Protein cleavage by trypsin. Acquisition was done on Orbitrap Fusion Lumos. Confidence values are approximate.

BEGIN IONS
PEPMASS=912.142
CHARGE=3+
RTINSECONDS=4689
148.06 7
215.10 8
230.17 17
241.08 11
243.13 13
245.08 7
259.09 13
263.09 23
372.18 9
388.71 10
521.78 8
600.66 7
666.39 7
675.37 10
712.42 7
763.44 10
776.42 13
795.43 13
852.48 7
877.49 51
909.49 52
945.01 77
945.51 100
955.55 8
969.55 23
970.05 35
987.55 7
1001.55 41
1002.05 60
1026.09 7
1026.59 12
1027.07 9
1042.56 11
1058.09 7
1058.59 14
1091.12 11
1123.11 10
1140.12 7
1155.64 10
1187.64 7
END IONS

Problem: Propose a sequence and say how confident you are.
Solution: (+229.16)-M(+15.99)LGQTPTK(+229.16)EELDAIIEEVDE
Chance of being right: 99%

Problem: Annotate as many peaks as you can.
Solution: 148.06 [y1], 263.09 [y2], 675.37 [b4], 776.42 [b5], 666.39 [b8(2+)], 795.43 [b10(2+)], 909.49 [b12(2+)], 945.01 [b13(2+)], 1001.55 [b14(2+)], 1058.09 [b15(2+)], 245.08 [y2-H2O], 712.42 [b5-CH4SO], 372.18 [internal EEL], 230.17 [whole tag], 945.51 [b13(2+) 13C], 1002.05 [b14(2+) 13C], 1058.59 [b15(2+) 13C]

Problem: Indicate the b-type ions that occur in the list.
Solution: b4, b5, b8, b10, b12, b13, b14 and b15.